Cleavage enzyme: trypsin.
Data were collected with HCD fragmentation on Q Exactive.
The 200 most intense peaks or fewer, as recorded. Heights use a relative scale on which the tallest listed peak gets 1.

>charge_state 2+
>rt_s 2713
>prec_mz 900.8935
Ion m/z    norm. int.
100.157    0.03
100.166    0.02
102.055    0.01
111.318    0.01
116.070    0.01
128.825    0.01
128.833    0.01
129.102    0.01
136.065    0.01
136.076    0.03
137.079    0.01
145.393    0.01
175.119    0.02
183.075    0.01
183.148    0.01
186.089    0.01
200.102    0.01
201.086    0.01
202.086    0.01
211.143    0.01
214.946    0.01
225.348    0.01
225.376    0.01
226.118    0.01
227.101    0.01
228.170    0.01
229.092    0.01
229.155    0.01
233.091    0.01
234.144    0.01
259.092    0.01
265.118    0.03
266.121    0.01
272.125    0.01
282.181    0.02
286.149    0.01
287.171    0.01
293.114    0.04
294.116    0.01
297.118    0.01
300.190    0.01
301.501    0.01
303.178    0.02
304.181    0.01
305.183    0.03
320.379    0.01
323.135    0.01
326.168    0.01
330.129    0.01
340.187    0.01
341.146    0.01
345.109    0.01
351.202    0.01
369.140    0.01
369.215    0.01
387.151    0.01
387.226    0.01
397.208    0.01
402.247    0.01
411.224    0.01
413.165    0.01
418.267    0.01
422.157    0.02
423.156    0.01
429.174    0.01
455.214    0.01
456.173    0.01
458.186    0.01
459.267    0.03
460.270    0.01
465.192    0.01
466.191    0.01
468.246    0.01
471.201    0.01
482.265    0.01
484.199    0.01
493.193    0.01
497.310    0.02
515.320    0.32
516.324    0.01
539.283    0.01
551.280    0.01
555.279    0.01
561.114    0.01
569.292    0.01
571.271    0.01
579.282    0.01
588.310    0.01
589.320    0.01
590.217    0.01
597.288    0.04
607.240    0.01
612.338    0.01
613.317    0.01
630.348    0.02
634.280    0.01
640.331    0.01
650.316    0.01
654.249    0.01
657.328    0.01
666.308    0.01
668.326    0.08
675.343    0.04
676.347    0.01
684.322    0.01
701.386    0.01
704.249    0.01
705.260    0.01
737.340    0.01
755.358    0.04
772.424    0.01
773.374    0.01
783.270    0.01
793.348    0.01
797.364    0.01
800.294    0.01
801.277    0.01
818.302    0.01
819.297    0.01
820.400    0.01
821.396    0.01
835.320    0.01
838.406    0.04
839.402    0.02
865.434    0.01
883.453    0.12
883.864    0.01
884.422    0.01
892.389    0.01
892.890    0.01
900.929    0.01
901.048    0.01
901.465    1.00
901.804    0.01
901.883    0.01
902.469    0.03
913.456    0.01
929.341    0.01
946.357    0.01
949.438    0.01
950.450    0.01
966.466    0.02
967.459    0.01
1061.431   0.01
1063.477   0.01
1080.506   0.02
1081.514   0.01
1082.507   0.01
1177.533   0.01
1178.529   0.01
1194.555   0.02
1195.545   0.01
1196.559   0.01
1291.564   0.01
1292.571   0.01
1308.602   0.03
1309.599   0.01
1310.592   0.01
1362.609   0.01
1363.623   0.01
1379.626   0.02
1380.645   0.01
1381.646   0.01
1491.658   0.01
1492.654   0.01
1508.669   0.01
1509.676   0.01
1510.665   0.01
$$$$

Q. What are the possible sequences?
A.
1. YEEANNNQYSEGVQR (very strong)

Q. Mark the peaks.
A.
mz,ion
175.119,y1
303.178,y2
402.247,y3
459.267,y4
588.310,y5
675.343,y6
838.406,y7
966.466,y8
1080.506,y9
1194.555,y10
1308.602,y11
1379.626,y12
1508.669,y13
293.114,b2
422.157,b3
493.193,b4
607.240,b5
835.320,b7
286.149,y2-NH3
657.328,y6-H2O
820.400,y7-H2O
949.438,y8-NH3
1063.477,y9-NH3
1177.533,y10-NH3
1291.564,y11-NH3
1362.609,y12-NH3
1491.658,y13-NH3
704.249,b6-NH3
818.302,b7-NH3
946.357,b8-NH3
265.118,a2
892.389,precursor-NH3^2
330.129,internal EEA
429.174,internal EANN
102.055,immonium E
136.076,immonium Y
137.079,immonium Y isotope
266.121,a2 isotope
294.116,b2 isotope
304.181,y2 isotope
423.156,b3 isotope
460.270,y4 isotope
676.347,y6 isotope
839.402,y7 isotope
892.890,precursor-NH3^2 isotope
950.450,y8-NH3 isotope
1081.514,y9 isotope
1178.529,y10-NH3 isotope
1292.571,y11-NH3 isotope
1309.599,y11 isotope
1310.592,y11 2nd isotope
1363.623,y12-NH3 isotope
1492.654,y13-NH3 isotope
1509.676,y13 isotope

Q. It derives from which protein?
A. Inactive histone-lysine N-methyltransferase 2E (KMT2E, Q8IZD2, Homo sapiens), residues 284 to 298 (shared; other genes: 9).

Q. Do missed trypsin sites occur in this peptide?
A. It has none.

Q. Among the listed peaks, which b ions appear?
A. b2, b3, b4, b5 and b7.